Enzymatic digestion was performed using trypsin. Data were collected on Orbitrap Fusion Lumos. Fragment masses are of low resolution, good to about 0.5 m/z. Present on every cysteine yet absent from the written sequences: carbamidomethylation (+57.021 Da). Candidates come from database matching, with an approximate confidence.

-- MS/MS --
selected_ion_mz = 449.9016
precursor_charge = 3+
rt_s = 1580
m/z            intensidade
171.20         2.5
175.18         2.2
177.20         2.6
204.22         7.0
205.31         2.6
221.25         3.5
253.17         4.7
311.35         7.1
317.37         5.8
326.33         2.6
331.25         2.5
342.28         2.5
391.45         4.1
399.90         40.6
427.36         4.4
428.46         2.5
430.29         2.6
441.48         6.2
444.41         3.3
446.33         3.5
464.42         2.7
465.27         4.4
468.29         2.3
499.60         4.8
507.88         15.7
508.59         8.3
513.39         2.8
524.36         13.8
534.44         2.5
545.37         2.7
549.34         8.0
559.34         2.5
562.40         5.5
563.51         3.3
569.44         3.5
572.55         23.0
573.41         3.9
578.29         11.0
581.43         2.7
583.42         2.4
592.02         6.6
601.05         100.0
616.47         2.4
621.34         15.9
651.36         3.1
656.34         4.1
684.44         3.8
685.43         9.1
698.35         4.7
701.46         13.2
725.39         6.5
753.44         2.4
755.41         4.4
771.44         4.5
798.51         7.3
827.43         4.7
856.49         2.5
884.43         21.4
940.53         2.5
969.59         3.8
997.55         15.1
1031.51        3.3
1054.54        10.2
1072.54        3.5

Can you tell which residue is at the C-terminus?
The residue is lysine (K).

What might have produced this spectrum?
FGESRPEVELGK - 99%

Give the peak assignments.
177.20 a2, 204.22 y2, 446.33 y4, 464.42 y8^2, 545.37 y5, 559.34 b5-H2O, 572.55 y10^2, 601.05 y11^2, 771.44 y7, 884.43 b8-H2O, 997.55 y9-NH3, 1031.51 b9